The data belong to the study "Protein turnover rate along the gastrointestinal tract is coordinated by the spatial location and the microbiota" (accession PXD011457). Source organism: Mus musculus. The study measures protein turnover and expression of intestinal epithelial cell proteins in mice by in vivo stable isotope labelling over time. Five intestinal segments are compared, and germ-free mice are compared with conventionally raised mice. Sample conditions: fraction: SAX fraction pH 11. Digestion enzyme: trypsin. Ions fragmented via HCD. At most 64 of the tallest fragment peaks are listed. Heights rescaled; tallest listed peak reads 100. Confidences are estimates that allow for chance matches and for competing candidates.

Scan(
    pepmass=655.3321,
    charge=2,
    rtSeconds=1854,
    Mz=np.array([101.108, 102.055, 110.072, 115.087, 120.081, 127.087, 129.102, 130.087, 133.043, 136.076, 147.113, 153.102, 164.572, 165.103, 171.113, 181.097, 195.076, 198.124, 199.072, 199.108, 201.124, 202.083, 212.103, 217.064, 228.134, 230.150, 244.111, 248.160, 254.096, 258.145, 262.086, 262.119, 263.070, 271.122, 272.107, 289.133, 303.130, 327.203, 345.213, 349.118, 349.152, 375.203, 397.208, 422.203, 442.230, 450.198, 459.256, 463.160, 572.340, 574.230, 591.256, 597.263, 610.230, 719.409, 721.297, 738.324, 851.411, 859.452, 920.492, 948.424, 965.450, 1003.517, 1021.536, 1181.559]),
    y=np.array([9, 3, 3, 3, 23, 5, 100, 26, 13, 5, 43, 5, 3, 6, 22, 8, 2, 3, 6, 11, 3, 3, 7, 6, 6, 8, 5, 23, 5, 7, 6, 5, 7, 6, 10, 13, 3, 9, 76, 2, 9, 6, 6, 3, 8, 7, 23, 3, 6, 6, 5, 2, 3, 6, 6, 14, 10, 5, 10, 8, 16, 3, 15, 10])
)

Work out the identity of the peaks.
101.108 [a(1)] | 120.081 [immonium F] | 129.102 [y(1)-H2O] | 130.087 [y(1)-NH3] | 133.043 [immonium C(cam)] | 147.113 [y(1)] | 171.113 [int. PT-CO] | 181.097 [int. PT-H2O] | 199.108 [int. PT] | 202.083 [int. SN] | 212.103 [int. NP] | 228.134 [int. LN] | 230.150 [y(2)-H2O] | 248.160 [y(2)] | 262.086 [int. C[Carbamidomethyl]T] | 262.119 [int. NF] | 271.122 [b(2)-H2O] | 272.107 [b(2)-NH3] | 289.133 [b(2)] | 303.130 [int. TSN] | 327.203 [y(3)-H2O] | 345.213 [y(3)] | 349.118 [int. C[Carbamidomethyl]TS] | 349.152 [int. SNF] | 375.203 [int. NFL] | 442.230 [y(4)-NH3] | 450.198 [int. TSNF] | 459.256 [y(4)] | 463.160 [int. C[Carbamidomethyl]TSN] | 572.340 [y(5)] | 574.230 [b(5)-NH3] | 591.256 [b(5)] | 719.409 [y(6)] | 721.297 [b(6)-NH3] | 738.324 [b(6)] | 851.411 [b(7)] | 920.492 [y(8)] | 948.424 [b(8)-NH3] | 965.450 [b(8)] | 1003.517 [y(9)-H2O] | 1021.536 [y(9)] | 1181.559 [y(10)]

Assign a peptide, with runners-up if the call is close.
KC[Carbamidomethyl]TSNFLNPTK 0.99

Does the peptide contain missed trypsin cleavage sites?
Missed after K1; count 1.